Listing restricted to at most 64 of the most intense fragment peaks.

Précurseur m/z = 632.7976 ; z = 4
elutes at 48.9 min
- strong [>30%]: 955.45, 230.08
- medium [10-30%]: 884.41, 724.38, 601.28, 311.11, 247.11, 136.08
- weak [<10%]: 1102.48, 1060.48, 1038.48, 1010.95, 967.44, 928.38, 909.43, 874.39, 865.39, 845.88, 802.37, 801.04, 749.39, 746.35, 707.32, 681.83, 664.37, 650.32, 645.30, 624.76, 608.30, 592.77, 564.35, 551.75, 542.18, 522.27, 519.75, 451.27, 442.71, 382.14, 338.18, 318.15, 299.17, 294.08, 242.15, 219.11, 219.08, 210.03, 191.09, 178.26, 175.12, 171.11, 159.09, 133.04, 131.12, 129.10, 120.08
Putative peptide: LGKADETKDEQFEQC(+57.02)VQNFNK
P(correct): 90%
Formula: C107H166N30O39S; Monoisotopic mass: 2527.1649 Da; Mass error: -1.4 ppm; Bonds covered: 8 of 20; Protein: Myc box-dependent-interacting protein 1 (Bin1, O08539); Position in protein: 33-53; Organism: Mus musculus; Neutral mass: 2527.161 Da; Residues the ladder does not order: L1-G2, K3-Q11, N18-K21
Fragment annotation:
522.27	y4
650.32	y5
749.39	y6
909.43	y7
171.11	b2
608.30	b11++
681.83	b12++
746.35	b13++
129.10	y1-H2O
120.08	immonium F
133.04	immonium C(cam)
Probably mixed in: YM(+15.99)AC(+57.02)C(+57.02)LLYR, charge 2, m/z 633.27; its peaks: y1 175.12, b2 311.11, y2 338.18, b3 382.14, y3 451.27, b4 542.18, y4 564.35, y5 724.38, y6 884.41, b7 928.38, y7 955.45, y8 1102.48

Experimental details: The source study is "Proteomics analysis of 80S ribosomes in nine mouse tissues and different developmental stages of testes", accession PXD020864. This one is from Mus musculus. Sample details: material: brain; time: adult; extract: 80S ribosome (monosome) proteins. The digesting enzyme was trypsin. The peptide ions were fragmented by HCD; the mass spectrometer was Orbitrap Fusion Lumos.